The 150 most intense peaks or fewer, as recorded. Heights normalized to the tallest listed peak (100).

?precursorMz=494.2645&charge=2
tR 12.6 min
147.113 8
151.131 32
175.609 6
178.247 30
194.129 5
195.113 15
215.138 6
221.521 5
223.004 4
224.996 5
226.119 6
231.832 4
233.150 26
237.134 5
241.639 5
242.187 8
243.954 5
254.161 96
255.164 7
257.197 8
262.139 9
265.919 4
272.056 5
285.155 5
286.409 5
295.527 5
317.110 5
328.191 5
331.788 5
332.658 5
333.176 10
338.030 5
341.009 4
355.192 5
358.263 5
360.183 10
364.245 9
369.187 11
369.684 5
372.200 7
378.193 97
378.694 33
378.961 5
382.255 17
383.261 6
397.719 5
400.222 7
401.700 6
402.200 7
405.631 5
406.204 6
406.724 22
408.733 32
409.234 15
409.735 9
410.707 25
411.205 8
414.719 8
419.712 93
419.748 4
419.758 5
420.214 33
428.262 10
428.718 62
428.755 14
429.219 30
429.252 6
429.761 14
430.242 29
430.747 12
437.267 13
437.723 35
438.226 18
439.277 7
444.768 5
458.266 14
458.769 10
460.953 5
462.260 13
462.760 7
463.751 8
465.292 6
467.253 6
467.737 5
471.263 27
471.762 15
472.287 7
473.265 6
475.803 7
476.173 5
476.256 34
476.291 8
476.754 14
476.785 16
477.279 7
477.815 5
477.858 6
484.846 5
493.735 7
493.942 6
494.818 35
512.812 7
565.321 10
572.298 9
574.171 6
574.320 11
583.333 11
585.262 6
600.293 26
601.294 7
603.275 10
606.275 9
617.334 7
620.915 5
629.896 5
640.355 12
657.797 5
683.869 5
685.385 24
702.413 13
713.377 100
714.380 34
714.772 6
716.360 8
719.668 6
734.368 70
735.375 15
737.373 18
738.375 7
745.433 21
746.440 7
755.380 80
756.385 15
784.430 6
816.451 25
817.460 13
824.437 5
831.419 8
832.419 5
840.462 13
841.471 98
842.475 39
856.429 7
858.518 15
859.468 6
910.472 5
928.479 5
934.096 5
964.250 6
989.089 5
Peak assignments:
m/z 233.150: y2
m/z 606.275: y7
m/z 734.368: y8
m/z 831.419: y9
m/z 254.161: b2
m/z 382.255: b3
m/z 439.277: b4
m/z 583.333: b6
m/z 640.355: b7
m/z 755.380: b8
m/z 378.193: b8++
m/z 856.429: b9
m/z 428.718: b9++
m/z 215.138: y2-H2O
m/z 716.360: y8-H2O
m/z 237.134: b2-NH3
m/z 364.245: b3-H2O
m/z 565.321: b6-H2O
m/z 737.373: b8-H2O
m/z 369.187: b8-H2O++
m/z 369.684: b8-NH3++
m/z 419.712: b9-H2O++
m/z 317.110: internal GSGD
m/z 255.164: b2 M+1
m/z 378.694: b8++ M+1
m/z 383.261: b3 M+1
m/z 420.214: b9-H2O++ M+1
m/z 429.219: b9++ M+1
m/z 735.375: y8 M+1
m/z 738.375: b8-H2O M+1
m/z 756.385: b8 M+1
m/z 832.419: y9 M+1
Best hit: RPKGGSGDTL
ID confidence: 99%
Could also be: nothing close
Precursor mass error: -0.1 ppm; Cleavages seen: 8 of 9; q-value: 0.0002; Taxon: Homo sapiens; Observed mass: 986.514 Da
Probably co-isolated: AVNKQLADK, 2+, precursor 493.78. Ions: y1 147.113, y2 262.139, b3 285.155, y3 333.176, y5 574.320, y6 702.413, b8 840.462

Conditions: The sample was obtained from Homo sapiens. Experimental condition: material: CD34-enriched hematopoietic progenitor cells from mobilized blood; clinical group: benign (no hematological malignancy); extract: HLA class I peptides (W6/32 immunoaffinity); method: nano-LC-MS/MS, Orbitrap Fusion Lumos, CID, positive. Sample preparation did not include digestion with a protease. Fragmentation mode: CID.